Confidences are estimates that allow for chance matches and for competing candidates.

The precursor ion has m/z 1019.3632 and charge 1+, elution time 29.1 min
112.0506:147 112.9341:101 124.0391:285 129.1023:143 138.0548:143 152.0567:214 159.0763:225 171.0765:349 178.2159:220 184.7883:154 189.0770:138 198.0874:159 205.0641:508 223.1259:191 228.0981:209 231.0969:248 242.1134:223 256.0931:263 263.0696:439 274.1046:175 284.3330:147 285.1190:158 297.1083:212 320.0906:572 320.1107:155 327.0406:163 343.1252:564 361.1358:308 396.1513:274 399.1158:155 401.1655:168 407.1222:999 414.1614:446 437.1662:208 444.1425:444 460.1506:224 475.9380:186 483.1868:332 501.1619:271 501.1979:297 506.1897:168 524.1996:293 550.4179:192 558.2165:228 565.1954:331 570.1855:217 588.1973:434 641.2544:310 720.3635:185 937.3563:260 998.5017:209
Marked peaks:
297.1083  y2 +DY
444.1425  y3 +M(ox)
501.1619  y4 +G
588.1973  y5 +S
159.0763  b2 +GT
274.1046  b3 +D
361.1358  b4 +S
437.1662  y4-CH4SO
524.1996  y5-CH4SO
570.1855  y5-H2O
414.1614  b5-H2O
501.1979  b6-H2O
558.2165  b7-H2O
320.0906  int GM(ox)D
407.1222  int SGM(ox)D
Match: GTDSASGM(ox)DY [firm]
Theoretical neutral mass: 1018.3550 Da | Precursor error: +0.9 ppm | Share of listed intensity explained: 39% | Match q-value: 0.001 | From protein: Dipeptidyl peptidase 1 (CTSC, P53634) | Location: 413-422 | Protein's organism: Homo sapiens | Residues the ladder does not order: G1-T2, D9-Y10

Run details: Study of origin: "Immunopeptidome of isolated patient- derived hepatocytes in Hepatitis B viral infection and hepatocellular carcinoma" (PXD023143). This one is from Homo sapiens. Sample conditions: extract: HLA-I bound peptides (immunoprecipitation). These peptides were analyzed without prior protease digestion. MS instrument: Orbitrap Fusion Lumos | fragmentation: HCD.